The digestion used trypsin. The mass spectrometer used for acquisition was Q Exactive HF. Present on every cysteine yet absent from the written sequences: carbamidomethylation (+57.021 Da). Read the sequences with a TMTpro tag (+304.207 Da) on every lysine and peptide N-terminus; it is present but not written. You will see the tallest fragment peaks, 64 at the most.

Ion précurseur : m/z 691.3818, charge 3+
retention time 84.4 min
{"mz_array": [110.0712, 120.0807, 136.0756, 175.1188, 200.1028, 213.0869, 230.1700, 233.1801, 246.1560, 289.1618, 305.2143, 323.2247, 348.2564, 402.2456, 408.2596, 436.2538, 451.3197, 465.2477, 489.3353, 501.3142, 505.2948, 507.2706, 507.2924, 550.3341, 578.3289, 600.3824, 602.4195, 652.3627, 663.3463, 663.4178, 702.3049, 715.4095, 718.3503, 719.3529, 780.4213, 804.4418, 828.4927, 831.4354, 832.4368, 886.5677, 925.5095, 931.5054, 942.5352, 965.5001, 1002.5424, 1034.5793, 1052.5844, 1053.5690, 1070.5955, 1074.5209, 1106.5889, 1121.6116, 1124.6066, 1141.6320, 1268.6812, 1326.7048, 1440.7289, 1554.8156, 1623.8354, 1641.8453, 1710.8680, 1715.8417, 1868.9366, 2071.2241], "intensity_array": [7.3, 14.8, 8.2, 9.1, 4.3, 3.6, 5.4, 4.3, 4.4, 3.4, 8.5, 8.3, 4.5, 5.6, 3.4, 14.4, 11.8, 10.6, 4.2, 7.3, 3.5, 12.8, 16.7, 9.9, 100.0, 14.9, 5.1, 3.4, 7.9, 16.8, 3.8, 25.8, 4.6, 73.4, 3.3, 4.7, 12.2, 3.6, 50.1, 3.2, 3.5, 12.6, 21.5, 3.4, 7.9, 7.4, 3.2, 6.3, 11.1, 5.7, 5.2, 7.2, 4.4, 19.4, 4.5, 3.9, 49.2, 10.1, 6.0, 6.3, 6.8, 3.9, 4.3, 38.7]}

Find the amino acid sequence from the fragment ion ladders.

Neutral precursor mass: 2071.124 Da, from m/z 691.3818 at charge 3+.

y ions read from the C-terminal end; the starting point is water plus a proton (19.018):
y1 175.1188: +156.1010 = R
y2 289.1618: +114.0430 = N
y3 402.2456: +113.0838 = L/I
y4 501.3142: +99.0686 = V
y5 600.3824: +99.0682 = V
y6 715.4095: +115.0271 = D
y7 828.4927: +113.0832 = L/I
y8 942.5352: +114.0425 = N
y9 1070.5955: +128.0603 = Q
y10 1141.6320: +71.0365 = A
Final y -> MH+: 930.50 = a stretch that the mass alone does not identify

Beginning at a proton (1.007), read the b ions from the N-terminus:
b2 507.2706: +506.2633 = maybe D + S, after taking off the terminal +304.21; order not shown
b4 719.3529: +212.0823 = maybe D + P; order not shown
b5 832.4368: +113.0839 = L/I
b6 931.5054: +99.0686 = V
b7 1002.5424: +71.0370 = A

Together the steps give [506.2633][212.0823]LVAQNLDVVLNR, with each open stretch written as its mass. L is written for L/I.

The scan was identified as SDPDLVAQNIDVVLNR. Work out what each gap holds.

506.2633 = [TMTpro]-SD (calculated 506.266)
212.0823 = PD (calculated 212.080)
Whole peptide: calculated 2071.123 Da, measured 2071.124.

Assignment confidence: firm, 99%
Fragment matches: {"175.1188": "y1", "200.1028": "AQ internal", "213.0869": "DP internal", "289.1618": "y2", "305.2143": "cleaved tag", "402.2456": "y3", "501.3142": "y4", "507.2706": "b2", "600.3824": "y5", "715.4095": "y6", "719.3529": "b4", "804.4418": "a5", "828.4927": "y7", "832.4368": "b5", "925.5095": "y8-NH3", "931.5054": "b6", "942.5352": "y8", "1002.5424": "b7", "1052.5844": "y9-H2O", "1053.5690": "y9-NH3", "1070.5955": "y9", "1124.6066": "y10-NH3", "1141.6320": "y10"}